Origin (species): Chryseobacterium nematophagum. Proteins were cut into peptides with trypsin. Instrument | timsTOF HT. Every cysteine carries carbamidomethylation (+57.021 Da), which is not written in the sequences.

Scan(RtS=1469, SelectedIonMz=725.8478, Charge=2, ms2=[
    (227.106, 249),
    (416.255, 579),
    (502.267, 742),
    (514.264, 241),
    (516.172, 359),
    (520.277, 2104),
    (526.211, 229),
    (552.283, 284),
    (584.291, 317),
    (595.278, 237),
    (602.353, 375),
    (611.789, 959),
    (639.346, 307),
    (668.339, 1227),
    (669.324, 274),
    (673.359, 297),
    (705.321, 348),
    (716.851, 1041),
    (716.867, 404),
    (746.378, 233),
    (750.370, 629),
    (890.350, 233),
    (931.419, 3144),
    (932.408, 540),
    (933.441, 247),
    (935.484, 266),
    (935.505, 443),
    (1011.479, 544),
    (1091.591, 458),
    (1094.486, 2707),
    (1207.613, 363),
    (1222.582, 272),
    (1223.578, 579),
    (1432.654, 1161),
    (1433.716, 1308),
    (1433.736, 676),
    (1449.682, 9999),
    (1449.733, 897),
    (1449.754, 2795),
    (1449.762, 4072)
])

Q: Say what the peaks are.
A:
m/z 416.255: y4
m/z 705.321: y6
m/z 931.419: y8
m/z 1094.486: y9
m/z 1222.582: y10
m/z 611.789: y10++
m/z 668.339: y11++
m/z 520.277: b4
m/z 746.378: b6
m/z 502.267: b4-H2O
m/z 716.851: parent-H2O++

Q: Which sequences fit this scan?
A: DLKYPECEPATK
Match confidence: very strong, 99%